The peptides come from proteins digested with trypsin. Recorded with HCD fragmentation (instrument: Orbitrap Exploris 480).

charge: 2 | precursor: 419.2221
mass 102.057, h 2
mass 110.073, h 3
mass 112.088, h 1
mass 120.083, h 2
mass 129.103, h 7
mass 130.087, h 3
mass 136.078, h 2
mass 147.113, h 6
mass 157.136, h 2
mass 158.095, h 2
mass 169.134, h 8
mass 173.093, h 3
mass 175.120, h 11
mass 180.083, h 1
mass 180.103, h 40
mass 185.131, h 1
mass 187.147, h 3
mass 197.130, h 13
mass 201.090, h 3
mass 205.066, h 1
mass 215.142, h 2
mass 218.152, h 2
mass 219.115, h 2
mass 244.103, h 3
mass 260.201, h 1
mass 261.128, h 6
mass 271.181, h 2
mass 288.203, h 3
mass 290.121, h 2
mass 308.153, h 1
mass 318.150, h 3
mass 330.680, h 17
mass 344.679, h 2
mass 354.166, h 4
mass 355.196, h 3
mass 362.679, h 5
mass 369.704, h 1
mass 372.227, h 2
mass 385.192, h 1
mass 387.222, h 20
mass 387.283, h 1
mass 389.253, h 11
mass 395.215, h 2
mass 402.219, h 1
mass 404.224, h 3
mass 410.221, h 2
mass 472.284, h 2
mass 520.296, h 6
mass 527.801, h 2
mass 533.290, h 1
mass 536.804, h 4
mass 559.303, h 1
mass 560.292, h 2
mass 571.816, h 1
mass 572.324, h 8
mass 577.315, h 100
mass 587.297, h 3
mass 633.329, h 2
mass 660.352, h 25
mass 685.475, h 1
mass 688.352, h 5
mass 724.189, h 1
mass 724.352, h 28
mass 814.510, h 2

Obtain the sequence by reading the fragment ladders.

The 2+ precursor ion, m/z 419.2221, has neutral mass 836.430 Da.

y-ion ladder, read starting at the C-terminus, from H2O plus a proton (19.018):
y1 175.120: +156.102 = R
y2 288.203: +113.083 = L/I
y3 389.253: +101.050 = T
y4 520.296: +131.043 = M
y5 577.315: +57.019 = G
y6 724.352: +147.037 = M(+15.99)
MH+ - last y ion: 113.08 = L/I

b fragments, read from the N-terminus, starting with one proton (1.007):
b2 261.128: +260.121 = a gap that may be L/I + M(+15.99), or P + Y (this step gives no order)
b3 318.150: +57.022 = G

LM(+15.99)GMTIR is the matched peptide, and its calculated mass is 836.425 Da. The ladders do not distinguish L from I.

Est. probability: 99%
Marked peaks: imm. R-NH3 at 112.088, y_1-NH3 at 158.095, y_1 at 175.120, int. TI-CO at 187.147, b_2-CH4SO at 197.130, int. M(+15.99)G at 205.066, int. TI at 215.142, b_2 at 261.128, y_2-NH3 at 271.181, y_2 at 288.203, int. GMT at 290.121, b_3 at 318.150, y_6-CH4SO++ at 330.680, y_6-NH3++ at 354.166, y_6++ at 362.679, y_3-NH3 at 372.227, b_4-CH4SO at 385.192, precursor-CH4SO++ at 387.222, y_3 at 389.253, y_4 at 520.296, y_5-H2O at 559.303, y_5-NH3 at 560.292, y_5 at 577.315, y_6-CH4SO at 660.352, y_6 at 724.352